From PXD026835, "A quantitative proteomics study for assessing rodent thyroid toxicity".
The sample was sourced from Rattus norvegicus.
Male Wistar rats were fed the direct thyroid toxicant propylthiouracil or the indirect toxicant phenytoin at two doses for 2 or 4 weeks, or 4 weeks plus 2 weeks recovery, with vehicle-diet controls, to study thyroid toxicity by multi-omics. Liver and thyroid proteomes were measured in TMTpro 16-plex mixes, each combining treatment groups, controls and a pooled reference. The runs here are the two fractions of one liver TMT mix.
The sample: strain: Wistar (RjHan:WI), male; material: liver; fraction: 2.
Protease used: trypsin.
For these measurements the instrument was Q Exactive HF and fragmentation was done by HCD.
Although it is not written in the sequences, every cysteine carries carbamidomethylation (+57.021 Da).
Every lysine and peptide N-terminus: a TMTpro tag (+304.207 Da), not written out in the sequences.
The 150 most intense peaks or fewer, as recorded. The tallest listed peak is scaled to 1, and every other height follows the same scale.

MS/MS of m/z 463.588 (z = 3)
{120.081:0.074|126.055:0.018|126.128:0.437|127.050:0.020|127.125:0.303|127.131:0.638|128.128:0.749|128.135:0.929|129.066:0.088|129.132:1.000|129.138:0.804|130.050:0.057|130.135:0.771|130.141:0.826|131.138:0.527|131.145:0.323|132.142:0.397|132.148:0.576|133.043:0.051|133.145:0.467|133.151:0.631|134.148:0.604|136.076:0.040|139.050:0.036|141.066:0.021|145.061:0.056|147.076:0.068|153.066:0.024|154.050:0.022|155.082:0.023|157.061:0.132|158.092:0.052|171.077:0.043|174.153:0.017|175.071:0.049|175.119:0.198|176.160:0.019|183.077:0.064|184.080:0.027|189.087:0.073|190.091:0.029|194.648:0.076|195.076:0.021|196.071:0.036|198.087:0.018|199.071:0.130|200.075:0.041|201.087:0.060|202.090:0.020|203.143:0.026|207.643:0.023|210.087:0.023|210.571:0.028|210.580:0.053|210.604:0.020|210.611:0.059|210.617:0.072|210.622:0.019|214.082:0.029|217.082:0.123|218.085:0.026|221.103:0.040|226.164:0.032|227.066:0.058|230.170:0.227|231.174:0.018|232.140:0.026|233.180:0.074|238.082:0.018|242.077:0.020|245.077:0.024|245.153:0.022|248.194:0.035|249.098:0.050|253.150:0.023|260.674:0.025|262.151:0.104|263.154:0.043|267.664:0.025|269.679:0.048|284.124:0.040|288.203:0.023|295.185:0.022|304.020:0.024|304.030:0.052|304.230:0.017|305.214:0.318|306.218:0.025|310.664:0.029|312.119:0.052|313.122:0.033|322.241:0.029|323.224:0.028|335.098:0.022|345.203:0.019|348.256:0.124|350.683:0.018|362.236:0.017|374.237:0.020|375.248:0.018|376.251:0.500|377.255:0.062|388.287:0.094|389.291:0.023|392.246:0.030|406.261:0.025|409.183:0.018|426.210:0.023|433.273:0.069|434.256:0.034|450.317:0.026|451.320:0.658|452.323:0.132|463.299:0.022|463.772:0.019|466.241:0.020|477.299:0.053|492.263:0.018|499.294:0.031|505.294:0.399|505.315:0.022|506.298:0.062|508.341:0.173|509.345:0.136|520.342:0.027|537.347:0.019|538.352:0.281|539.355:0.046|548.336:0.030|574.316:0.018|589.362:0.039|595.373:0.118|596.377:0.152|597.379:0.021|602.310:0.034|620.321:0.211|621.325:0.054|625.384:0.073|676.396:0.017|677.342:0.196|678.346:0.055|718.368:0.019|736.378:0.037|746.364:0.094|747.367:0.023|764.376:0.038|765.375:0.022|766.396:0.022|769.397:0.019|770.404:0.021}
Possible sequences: {"AEDGSSSK": "99%"}
PTMs: only the fixed ones; Calculated monoisotopic mass: 1387.7440 Da; Matched intensity: 74%; Cleavages seen: 7 of 7; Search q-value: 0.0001; Protein: Ribosome-binding protein 1 (Rrbp1, F1M853); Position in protein: 1441-1448; Taxon: Rattus norvegicus
Assigned peaks: 126.13 is reporter ion; 127.13 is reporter ion; 127.13 is reporter ion; 128.13 is reporter ion; 128.14 is reporter ion; 129.13 is reporter ion; 129.14 is reporter ion; 130.14 is reporter ion; 130.14 is reporter ion; 131.14 is reporter ion; 131.15 is reporter ion; 132.14 is reporter ion; 132.15 is reporter ion; 133.15 is reporter ion; 133.15 is reporter ion; 134.15 is reporter ion; 226.16 is y1²⁺; 260.67 is y2-H2O²⁺; 269.68 is y2²⁺; 305.21 is intact tag; 306.22 is intact tag 13C; 348.26 is a1; 376.25 is b1; 377.26 is b1 13C; 451.32 is y1; 452.32 is y1 13C; 477.30 is a2; 505.29 is b2; 506.30 is b2 13C; 520.34 is y2-H2O; 538.35 is y2; 539.36 is y2 13C; 602.31 is b3-H2O; 620.32 is b3; 621.33 is b3 13C; 625.38 is y3; 677.34 is b4; 678.35 is b4 13C; 736.38 is a5; 746.36 is b5-H2O; 747.37 is b5-H2O 13C; 764.38 is b5; 765.38 is b5 13C